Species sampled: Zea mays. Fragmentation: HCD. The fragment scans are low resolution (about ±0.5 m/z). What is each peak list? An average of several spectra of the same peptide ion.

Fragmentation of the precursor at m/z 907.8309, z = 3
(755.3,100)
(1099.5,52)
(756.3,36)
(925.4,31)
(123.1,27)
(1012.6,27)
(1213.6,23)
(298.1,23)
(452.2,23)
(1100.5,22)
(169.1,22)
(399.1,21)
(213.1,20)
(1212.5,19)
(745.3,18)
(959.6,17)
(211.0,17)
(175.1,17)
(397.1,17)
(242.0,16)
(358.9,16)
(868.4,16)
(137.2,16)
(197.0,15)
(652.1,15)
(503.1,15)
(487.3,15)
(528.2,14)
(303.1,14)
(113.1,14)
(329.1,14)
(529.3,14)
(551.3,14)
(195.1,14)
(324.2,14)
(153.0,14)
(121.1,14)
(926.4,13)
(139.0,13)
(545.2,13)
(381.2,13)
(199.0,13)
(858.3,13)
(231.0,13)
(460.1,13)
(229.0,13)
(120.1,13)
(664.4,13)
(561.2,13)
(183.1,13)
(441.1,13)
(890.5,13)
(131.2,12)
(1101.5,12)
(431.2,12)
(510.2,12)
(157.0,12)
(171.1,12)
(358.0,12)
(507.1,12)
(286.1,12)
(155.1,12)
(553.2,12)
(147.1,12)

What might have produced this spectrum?
DTVTEQAITPLIQVLSSGLPNLQQR, 99%

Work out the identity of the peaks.
  157.0 y1-H2O
  175.1 y1
  199.0 b2-H2O
  286.1 y2-NH3
  298.1 b3-H2O
  303.1 y2
  399.1 b4-H2O
  431.2 y3
  528.2 b5-H2O
  745.3 b7
  755.3 y6
  756.3 y6 13C
  858.3 b8
  868.4 y7
  925.4 y8
  926.4 y8 13C
  1012.6 y9
  1099.5 y10
  1100.5 y10 13C
  1212.5 y11

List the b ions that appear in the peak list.
b7 and b8.

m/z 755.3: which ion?
m/z 755.3 is identified as y6, representing the last 6 residues (PNLQQR), charge 1+.

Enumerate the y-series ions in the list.
y1, y2, y3, y6, y7, y8, y9, y10 and y11.